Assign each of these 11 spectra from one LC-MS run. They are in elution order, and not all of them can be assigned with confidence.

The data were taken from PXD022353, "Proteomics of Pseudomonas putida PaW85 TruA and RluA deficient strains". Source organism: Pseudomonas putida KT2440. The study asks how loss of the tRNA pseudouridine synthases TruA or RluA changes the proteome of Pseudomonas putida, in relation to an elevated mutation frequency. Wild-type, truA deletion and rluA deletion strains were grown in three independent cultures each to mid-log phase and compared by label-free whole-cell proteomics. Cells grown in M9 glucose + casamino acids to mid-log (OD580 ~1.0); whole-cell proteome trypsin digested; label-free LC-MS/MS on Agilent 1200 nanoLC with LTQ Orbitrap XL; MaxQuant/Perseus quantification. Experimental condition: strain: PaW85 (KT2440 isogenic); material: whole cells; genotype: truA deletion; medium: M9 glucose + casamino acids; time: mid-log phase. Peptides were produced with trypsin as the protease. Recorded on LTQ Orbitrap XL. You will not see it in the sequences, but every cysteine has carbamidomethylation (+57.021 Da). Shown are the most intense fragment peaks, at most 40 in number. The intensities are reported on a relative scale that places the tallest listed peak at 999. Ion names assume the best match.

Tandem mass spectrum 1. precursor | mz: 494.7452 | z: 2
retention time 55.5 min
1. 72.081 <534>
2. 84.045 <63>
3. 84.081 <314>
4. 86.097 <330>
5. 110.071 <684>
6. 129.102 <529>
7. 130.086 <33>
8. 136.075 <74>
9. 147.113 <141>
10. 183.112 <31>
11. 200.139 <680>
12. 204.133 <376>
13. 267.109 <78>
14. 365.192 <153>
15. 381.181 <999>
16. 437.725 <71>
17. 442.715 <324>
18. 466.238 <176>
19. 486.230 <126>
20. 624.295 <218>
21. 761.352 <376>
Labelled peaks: y1 at 147.113, y2 at 204.133, y5 at 624.295, y6 at 761.352, y6 2+ at 381.181, y7 2+ at 437.725, b3 at 365.192, y1-H2O at 129.102, y1-NH3 at 130.086, a2 at 200.139, prec-NH3 2+ at 486.230, internal HE at 267.109, imm E-H2O at 84.045, imm K-NH3 at 84.081, imm L/I at 86.097, imm H at 110.071, imm Y at 136.075
Peptide matches:
- NLHEYQGK 90%
Formula: C43H65N13O14; Calculated mass: 987.4774 Da; Intensity explained: 83%; Bond coverage: 5 of 7; Stretches of unproven order: E4-Q6

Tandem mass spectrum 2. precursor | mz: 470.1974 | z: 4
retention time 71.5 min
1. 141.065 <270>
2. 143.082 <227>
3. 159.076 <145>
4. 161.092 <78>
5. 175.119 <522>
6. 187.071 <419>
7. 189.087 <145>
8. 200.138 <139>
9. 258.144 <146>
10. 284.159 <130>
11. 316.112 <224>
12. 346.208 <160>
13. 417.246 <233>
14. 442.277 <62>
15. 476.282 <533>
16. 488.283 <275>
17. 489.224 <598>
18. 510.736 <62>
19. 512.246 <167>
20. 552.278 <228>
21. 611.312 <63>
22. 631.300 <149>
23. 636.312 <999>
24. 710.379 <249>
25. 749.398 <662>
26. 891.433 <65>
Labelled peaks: none made
Peptide matches: no reliable match

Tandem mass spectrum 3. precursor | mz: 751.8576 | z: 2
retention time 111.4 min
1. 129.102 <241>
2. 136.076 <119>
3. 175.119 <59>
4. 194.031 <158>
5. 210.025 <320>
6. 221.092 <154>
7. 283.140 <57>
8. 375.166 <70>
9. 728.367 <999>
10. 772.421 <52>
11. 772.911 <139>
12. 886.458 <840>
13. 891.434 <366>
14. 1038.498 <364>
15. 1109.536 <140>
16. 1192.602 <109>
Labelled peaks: none made
Peptide matches: no confident match

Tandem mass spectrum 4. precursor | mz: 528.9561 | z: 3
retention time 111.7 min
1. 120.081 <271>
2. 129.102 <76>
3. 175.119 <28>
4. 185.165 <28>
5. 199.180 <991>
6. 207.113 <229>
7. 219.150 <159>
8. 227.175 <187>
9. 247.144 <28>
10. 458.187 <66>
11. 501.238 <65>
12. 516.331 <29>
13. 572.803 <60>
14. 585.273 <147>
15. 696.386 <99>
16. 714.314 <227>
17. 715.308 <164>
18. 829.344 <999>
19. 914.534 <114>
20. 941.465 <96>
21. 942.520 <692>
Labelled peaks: none made
Peptide matches: unassigned

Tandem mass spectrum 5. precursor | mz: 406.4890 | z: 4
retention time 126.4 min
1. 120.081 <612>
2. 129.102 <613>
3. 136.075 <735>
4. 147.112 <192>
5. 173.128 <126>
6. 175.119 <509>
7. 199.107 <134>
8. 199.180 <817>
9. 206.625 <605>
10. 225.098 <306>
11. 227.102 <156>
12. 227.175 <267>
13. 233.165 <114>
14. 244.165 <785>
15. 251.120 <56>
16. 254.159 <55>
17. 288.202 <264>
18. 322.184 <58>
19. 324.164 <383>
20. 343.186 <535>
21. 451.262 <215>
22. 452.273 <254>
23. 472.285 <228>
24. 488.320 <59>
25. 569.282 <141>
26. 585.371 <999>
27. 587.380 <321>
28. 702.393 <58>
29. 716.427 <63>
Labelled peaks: y1 at 175.119, y2 at 288.202, y3 at 451.262, b2 at 225.098, b3 at 324.164, b8 2+ at 452.273, y6-H2O at 702.393, y8-H2O 2+ at 472.285, imm Y at 136.075
Peptide matches:
- SHVPQIKIPATYIR 90%
Formula: C75H123N21O19; Calculated mass: 1621.9304 Da; Intensity explained: 31%; Bond coverage: 6 of 13; Stretches of unproven order: S1-H2, P4-I8, P9-T11

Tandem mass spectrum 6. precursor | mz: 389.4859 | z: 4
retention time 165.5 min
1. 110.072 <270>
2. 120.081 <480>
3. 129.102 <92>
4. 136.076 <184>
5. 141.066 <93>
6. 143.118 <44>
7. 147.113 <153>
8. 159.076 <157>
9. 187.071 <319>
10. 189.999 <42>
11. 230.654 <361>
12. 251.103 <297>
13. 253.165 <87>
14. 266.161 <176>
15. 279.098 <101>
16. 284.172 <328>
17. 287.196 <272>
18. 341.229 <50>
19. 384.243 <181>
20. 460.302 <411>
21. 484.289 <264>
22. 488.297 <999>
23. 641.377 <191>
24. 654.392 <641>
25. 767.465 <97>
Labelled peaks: none made
Peptide matches: unassigned

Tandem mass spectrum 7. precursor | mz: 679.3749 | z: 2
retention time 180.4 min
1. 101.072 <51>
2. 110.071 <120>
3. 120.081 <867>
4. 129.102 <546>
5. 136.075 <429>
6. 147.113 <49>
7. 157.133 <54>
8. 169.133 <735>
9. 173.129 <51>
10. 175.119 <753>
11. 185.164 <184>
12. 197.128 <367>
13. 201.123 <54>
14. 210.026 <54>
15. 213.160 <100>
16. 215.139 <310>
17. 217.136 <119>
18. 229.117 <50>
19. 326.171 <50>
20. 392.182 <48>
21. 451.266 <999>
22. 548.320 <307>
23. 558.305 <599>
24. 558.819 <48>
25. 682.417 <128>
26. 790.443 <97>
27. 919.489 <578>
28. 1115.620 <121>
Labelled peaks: y1 at 175.119, y3 at 451.266, y4 at 548.320, y6 at 790.443, y7 at 919.489, y9 at 1115.620, y9 2+ at 558.305, a2 at 215.139, internal PV-CO at 169.133, internal PV at 197.128, internal VE-CO at 201.123, internal VE at 229.117, internal PVE at 326.171, imm Y at 136.075
Peptide matches:
- ELPVEELPLYR 75%
- another sequence or form 25%

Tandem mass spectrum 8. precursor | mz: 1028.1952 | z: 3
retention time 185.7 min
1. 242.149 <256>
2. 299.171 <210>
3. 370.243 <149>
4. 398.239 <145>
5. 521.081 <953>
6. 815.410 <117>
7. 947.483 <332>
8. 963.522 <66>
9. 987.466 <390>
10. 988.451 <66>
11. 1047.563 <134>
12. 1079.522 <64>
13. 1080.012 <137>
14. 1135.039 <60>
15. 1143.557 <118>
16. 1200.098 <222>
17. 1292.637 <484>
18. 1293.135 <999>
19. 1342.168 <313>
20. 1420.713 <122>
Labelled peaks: none made
Peptide matches: no reliable match

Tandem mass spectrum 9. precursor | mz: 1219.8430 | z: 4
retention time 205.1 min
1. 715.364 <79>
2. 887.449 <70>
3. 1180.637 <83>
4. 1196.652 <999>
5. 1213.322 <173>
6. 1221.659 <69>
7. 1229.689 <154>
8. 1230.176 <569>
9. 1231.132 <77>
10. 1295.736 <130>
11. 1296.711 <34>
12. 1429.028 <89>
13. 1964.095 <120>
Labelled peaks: none made
Peptide matches: not identified

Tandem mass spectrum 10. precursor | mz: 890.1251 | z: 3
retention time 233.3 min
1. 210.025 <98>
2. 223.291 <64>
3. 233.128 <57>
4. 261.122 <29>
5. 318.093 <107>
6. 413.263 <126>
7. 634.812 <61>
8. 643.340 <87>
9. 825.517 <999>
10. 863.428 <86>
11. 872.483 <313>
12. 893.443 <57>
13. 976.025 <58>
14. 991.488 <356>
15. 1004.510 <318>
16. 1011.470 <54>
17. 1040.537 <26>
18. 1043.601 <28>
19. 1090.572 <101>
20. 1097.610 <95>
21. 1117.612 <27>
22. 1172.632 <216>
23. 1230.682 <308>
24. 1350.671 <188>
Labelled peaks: y7 at 825.517, y7 2+ at 413.263, y9 at 1043.601, y10 at 1172.632, b9 at 893.443, b12 2+ at 634.812
Peptide matches:
- IEHANGGTLFLDEVESMPINLQIK 40%
- IEHANGGTLFLDEVESMPLNLQIK 15%
- another sequence or form 45%
Mass alone cannot separate the I and L versions.

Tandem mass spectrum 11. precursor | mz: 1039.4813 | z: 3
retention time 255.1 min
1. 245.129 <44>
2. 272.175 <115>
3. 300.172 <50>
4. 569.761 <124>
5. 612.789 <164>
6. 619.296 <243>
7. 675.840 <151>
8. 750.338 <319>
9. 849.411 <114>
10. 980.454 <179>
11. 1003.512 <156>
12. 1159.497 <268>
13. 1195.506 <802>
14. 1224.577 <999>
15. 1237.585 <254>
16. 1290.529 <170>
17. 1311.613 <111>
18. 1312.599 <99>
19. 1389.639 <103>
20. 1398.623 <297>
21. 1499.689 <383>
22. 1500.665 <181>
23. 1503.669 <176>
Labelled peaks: none made
Peptide matches: no confident match